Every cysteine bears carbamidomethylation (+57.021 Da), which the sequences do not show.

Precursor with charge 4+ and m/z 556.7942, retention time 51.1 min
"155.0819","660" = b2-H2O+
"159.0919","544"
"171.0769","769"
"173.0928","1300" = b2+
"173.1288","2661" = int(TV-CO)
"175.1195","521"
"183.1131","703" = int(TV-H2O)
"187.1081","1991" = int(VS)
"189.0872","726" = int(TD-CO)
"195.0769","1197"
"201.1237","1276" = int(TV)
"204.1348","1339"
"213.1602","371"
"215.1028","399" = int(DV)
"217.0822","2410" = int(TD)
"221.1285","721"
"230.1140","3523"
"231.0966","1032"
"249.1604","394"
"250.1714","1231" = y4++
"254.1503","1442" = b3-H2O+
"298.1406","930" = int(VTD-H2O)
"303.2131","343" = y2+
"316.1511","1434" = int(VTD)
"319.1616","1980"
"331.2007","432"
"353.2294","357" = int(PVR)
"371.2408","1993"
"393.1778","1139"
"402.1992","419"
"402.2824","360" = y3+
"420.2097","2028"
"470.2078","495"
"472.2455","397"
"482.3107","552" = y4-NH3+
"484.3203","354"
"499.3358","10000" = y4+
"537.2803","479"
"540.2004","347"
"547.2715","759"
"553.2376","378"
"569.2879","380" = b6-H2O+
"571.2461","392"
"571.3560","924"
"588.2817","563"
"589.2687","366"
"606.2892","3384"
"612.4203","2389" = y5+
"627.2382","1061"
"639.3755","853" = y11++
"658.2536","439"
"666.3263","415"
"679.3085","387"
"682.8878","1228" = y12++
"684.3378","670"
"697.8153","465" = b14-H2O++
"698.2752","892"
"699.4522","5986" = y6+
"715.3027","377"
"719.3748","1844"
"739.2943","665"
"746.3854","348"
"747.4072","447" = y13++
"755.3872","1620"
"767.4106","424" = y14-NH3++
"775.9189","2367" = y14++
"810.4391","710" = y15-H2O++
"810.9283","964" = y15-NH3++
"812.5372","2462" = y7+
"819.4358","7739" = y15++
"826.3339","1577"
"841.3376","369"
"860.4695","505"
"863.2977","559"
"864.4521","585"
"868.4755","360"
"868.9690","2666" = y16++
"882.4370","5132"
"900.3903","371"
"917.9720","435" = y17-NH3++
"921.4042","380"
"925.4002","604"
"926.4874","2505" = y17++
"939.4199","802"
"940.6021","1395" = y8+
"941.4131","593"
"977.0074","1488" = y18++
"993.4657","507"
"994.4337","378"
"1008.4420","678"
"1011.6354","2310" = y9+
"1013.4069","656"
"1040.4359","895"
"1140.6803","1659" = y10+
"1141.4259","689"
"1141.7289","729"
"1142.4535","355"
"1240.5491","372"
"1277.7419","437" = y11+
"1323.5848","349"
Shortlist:
- ATVTDVSGESHEAQISLPVRK (0.99)
Modified residues: none | Formula: C94H158N28O34 | Calculated mass: 2223.1495 Da | Error: -0.8 ppm | Share of listed intensity explained: 56% | Cleavages seen: 18 of 20 | From protein: Alpha-2-macroglobulin family N-region (PBR_0909, D8DVA9) | Residues the ladder does not order: A1-T2, R20-K21

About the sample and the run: The sample analysed here came from Segatella baroniae B14. Protein extraction, SDS-PAGE, in-gel tryptic digest, STAGE tips; nano-LC (C18, 110 min gradient) on Q Exactive HF-X, label-free quantification with MaxQuant. Experimental condition: strain: B14; material: cells; medium: M2-B. Protease used: trypsin. Dissociation method: HCD.